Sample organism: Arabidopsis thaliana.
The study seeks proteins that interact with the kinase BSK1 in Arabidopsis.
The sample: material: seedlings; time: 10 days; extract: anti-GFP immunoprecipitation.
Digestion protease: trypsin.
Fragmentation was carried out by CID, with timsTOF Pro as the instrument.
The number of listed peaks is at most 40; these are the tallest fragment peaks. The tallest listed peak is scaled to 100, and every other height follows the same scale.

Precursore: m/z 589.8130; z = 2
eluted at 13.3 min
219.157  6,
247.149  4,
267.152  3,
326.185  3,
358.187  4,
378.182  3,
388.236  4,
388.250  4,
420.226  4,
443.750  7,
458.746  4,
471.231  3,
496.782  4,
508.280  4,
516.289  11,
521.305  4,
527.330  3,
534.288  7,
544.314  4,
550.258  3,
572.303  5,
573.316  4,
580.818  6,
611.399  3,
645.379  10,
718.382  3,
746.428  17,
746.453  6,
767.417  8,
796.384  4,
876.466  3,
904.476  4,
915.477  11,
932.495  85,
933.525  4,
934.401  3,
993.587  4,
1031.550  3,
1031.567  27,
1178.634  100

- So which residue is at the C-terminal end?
  Arginine, symbol R.

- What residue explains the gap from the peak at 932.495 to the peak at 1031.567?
  Measured gap 99.072 versus residue mass 99.068: a match to valine (V).

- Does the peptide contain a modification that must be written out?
  None.

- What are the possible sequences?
  FVGETEKNVR
Assignment confidence: 0.99

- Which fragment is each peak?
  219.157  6 ?,
247.149  4 b2,
267.152  3 ?,
326.185  3 ?,
358.187  4 ?,
378.182  3 ?,
388.236  4 y3,
388.250  4 ?,
420.226  4 ?,
443.750  7 ?,
458.746  4 ?,
471.231  3 ?,
496.782  4 ?,
508.280  4 ?,
516.289  11 y9++,
521.305  4 ?,
527.330  3 ?,
534.288  7 ?,
544.314  4 ?,
550.258  3 ?,
572.303  5 ?,
573.316  4 ?,
580.818  6 prec-H2O++,
611.399  3 ?,
645.379  10 y5,
718.382  3 ?,
746.428  17 y6,
746.453  6 ?,
767.417  8 ?,
796.384  4 ?,
876.466  3 ?,
904.476  4 ?,
915.477  11 ?,
932.495  85 y8,
933.525  4 ?,
934.401  3 ?,
993.587  4 ?,
1031.550  3 ?,
1031.567  27 y9,
1178.634  100 prec

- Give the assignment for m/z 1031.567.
  The identity of the m/z 1031.567 peak is y9: the last 9 residues (VGETEKNVR), charge 1+.

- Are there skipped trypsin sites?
  The sequence shows 1: after K7.

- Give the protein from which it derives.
  Vesicle-fusing ATPase (NSF, Q9M0Y8), residues 291 to 300 (shared; other genes: 2).